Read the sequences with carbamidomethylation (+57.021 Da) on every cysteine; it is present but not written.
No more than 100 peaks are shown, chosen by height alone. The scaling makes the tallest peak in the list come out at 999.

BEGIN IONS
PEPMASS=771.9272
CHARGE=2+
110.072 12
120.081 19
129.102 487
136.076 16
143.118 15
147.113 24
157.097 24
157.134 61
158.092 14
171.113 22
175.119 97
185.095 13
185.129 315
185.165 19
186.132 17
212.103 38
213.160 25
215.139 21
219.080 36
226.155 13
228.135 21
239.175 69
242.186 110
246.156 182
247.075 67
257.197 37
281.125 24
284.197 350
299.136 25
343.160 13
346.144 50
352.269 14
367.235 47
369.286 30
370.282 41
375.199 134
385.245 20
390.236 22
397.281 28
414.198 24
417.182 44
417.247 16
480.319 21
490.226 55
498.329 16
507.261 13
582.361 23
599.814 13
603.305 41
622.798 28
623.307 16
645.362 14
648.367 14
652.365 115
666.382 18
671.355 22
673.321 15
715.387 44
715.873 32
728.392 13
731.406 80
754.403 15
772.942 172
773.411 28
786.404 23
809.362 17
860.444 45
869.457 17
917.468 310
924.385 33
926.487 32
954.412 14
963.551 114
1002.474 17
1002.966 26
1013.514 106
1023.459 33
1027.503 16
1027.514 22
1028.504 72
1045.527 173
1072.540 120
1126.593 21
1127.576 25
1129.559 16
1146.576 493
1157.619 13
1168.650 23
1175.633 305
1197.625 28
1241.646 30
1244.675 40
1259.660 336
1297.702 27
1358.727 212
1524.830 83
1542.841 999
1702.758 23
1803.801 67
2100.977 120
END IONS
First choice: IAVLTQGEKIDEAR
Estimated probability: 99%
Close rivals: none close
Modifications: none
Formula: C66H115N19O23
Calculated monoisotopic mass: 1541.8413 Da
Precursor mass error: -1.0 ppm
Explained intensity: 60%
Bonds covered: 13 of 13
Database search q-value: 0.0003
Protein match: Ribosomal protein (LOC100842737, I1HJY8)
Location: 187-200
Measured neutral mass: 1541.840 Da
Fragment matches:
m/z 175.12: y1
m/z 246.16: y2
m/z 375.20: y3
m/z 490.23: y4
m/z 603.31: y5
m/z 731.41: y6
m/z 860.44: y7
m/z 917.47: y8
m/z 1045.53: y9
m/z 1146.58: y10
m/z 1259.66: y11
m/z 1358.73: y12
m/z 715.39: y13^2
m/z 185.13: b2
m/z 284.20: b3
m/z 397.28: b4
m/z 498.33: b5
m/z 1168.65: b11
m/z 1297.70: b12
m/z 158.09: y1-17
m/z 1027.51: y9-18
m/z 1028.50: y9-17
m/z 1129.56: y10-17
m/z 1241.65: y11-18
m/z 671.36: y12-17^2
m/z 480.32: b5-18
m/z 666.38: b7-17
m/z 157.13: a2
m/z 369.29: a4
m/z 1542.84: parent
m/z 143.12: int. AV-28
m/z 171.11: int. AV
m/z 185.17: int. VL-28
m/z 213.16: int. VL
m/z 215.14: int. LT
m/z 242.19: int. KI
m/z 385.25: int. AVLT
m/z 186.13: b2 isotope

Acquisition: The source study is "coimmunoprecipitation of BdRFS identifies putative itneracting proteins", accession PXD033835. The biological source of the sample is Brachypodium distachyon. Experimental condition: material: leaf; health: healthy; extract: co-immunoprecipitation eluate, in-gel trypsin digest. The protease used was trypsin. Analysis was carried out on Q Exactive HF. Peaks come from MaxQuant's processed lists, in which most multiply charged fragments are given as 1+.